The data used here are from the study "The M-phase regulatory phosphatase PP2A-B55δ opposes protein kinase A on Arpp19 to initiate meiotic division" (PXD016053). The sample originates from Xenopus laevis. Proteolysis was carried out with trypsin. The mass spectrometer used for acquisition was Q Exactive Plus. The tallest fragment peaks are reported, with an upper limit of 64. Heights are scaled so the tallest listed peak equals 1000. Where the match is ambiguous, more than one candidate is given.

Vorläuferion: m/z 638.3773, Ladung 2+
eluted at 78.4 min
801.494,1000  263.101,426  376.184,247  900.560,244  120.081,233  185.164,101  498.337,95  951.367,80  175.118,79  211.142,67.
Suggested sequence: FDLVGFVPLLR [99%]
Residues whose order the peaks leave open: F1-D2, G5-V7, P8-L10
Interpreted peaks: y7 = 801.494, b2 = 263.101, b3 = 376.184, y8 = 900.560, imm. F = 120.081, y4 = 498.337, y1 = 175.118, PL internal = 211.142